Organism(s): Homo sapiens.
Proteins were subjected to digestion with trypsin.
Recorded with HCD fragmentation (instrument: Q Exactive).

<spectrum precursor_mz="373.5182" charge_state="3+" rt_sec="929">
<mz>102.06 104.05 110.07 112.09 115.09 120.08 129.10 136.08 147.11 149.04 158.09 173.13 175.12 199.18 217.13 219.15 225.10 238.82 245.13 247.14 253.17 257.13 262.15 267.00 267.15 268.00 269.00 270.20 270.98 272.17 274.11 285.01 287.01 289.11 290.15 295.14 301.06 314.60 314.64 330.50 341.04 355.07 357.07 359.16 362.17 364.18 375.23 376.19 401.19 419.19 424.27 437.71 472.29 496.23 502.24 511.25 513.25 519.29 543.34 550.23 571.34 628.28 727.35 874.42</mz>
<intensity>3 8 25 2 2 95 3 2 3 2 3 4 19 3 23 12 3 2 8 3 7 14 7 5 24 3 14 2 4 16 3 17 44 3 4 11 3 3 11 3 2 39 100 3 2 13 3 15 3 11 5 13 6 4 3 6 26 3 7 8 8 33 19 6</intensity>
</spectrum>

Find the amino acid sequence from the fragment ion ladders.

The precursor appears at m/z 373.5182 with charge 3+; its neutral mass is 1117.533 Da.

For the y series, read from the C-terminus and start from water plus a proton (19.018):
y1 175.12: +156.10 = R
y2 262.15: +87.03 = S
y3 376.19: +114.04 = N
y4 513.25: +137.06 = H
y5 628.28: +115.03 = D
y6 727.35: +99.07 = V
y7 874.42: +147.07 = F
How far from the last y ion to MH+? 244.12 = a gap that may be F + P, or L/I + M (this step gives no order)

Together the steps give <gap 244.12>FVDHNSR, with each open stretch written as its mass.

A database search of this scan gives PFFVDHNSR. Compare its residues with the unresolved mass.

244.12: PF, 244.121 by calculation
Total: 1117.530 Da calculated, 1117.533 Da from the precursor.

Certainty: 0.99
Marked peaks: imm F = 120.08, y5 = 628.28, y4 = 513.25, imm H = 110.07, int(FF-CO) = 267.15, a2 = 217.13, y6 = 727.35, y1 = 175.12, y3 = 376.19, y4²⁺ = 257.13, y6²⁺ = 364.18, y7²⁺ = 437.71, int(FV-CO) = 219.15, int(FF) = 295.14, y5²⁺ = 314.64, b2 = 245.13, y2 = 262.15, y8²⁺ = 511.25, y7 = 874.42, y4-NH3 = 496.23, y1-NH3 = 158.09, y8-H2O²⁺ = 502.24, int(FV) = 247.14, imm R-NH3 = 112.09, int(FVD) = 362.17